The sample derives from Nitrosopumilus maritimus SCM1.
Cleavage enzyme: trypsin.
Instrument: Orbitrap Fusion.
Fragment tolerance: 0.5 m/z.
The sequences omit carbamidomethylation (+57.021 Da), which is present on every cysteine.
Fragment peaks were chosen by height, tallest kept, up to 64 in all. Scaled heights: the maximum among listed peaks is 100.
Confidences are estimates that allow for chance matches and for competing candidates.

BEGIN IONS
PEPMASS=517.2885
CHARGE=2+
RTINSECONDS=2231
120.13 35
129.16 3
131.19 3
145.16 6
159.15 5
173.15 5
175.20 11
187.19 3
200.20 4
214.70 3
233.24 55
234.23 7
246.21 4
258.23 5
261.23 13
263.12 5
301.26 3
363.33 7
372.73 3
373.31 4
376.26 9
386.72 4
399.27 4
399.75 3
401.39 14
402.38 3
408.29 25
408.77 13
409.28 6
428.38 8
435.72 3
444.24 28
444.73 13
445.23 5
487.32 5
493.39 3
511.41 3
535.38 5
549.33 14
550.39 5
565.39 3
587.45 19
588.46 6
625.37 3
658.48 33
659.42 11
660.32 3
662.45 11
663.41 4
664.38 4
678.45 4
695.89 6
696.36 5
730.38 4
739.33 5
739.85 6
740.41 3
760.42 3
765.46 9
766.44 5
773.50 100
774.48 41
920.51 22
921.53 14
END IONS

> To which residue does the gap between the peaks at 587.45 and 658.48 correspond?
A difference of 71.03 is observed; it matches alanine (A), residue mass 71.04.

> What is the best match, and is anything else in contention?
LFDAADILR [99%]

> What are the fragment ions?
imm F at 120.13, y1 at 175.20, a2 at 233.24, b2 at 261.23, b3 at 376.26, y3 at 401.39, y3+i at 402.38, y5 at 587.45, y5+i at 588.46, y6 at 658.48, y6+i at 659.42, y7 at 773.50, y7+i at 774.48, y8 at 920.51, y8+i at 921.53

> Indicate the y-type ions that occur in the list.
y1, y3, y5, y6, y7 and y8.

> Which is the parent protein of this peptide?
site-specific DNA-methyltransferase (adenine-specific) (Nmar_0606, A9A373), residues 16 to 24.

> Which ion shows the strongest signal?
m/z 773.50 = y7; the last 7 residues (DAADILR), charge 1+.

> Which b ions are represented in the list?
b2 and b3.